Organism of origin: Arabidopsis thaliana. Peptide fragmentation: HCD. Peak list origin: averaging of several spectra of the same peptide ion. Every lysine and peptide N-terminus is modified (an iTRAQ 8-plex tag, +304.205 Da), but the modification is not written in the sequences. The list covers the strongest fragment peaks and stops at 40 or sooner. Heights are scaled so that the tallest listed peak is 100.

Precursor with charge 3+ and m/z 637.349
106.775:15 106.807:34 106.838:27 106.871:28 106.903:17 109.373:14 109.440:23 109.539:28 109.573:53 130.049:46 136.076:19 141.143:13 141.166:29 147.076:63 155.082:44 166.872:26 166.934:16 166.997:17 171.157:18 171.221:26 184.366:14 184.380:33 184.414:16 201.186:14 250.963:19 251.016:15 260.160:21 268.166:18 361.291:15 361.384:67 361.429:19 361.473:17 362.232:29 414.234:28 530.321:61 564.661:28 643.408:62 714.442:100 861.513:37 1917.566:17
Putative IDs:
1. GPALAFVAFGSSSPGLQ | secure
Modified residues: only the fixed ones; Formula: C81[13C]7H136N21[15N]O25; Calculated mass: 1909.0252 Da; Share of listed intensity explained: 39%; Bond coverage: 8 of 16; Source protein: Germin-like protein subfamily 3 member 3 (GER3, P94072); Position in protein: 157-173; Protein's organism: Arabidopsis thaliana
Annotation: y1-NH3+ = 130.049 | y1+ = 147.076 | y2+ = 260.160 | internal-PGL = 268.166 | b1+ = 362.232 | y4+ = 414.234 | b3+ = 530.321 | b4+ = 643.408 | b5+ = 714.442 | b6+ = 861.513